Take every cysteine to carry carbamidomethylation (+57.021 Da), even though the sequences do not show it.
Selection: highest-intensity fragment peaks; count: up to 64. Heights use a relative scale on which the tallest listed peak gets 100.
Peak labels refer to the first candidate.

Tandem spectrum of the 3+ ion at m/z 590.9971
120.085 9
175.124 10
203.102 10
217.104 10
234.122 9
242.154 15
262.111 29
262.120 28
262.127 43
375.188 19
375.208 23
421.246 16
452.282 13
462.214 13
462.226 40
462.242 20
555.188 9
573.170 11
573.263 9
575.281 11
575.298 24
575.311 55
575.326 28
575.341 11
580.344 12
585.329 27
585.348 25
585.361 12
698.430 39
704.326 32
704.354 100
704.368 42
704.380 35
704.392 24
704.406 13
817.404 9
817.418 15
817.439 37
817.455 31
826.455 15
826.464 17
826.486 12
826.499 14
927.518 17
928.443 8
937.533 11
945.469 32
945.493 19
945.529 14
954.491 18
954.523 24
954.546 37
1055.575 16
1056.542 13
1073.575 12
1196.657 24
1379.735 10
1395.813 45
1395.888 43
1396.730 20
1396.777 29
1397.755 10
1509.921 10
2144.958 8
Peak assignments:
462.226,y4
575.311,y5
704.354,y6
817.439,y7
945.493,y8
1073.575,y9
262.120,b2
375.208,b3
585.348,b5
698.430,b6
826.486,b7
954.546,b8
1196.657,b10
1396.777,b12
1056.542,y9-NH3
1379.735,b12-NH3
234.122,a2
585.329,precursor-NH3^3+
580.344,internal PILQQ
Proposed peptide: FNLPILQQLELSAER (confidence 0.75)
Neutral mass: 1769.969 Da

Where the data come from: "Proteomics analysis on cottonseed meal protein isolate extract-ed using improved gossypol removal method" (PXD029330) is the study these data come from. Origin (species): Gossypium hirsutum. Sample details: material: cottonseed meal protein isolate; treatment: gossypol removal (phosphoric acid in ethanol). Enzymatic digestion was performed using trypsin. Spectra from TripleTOF 6600.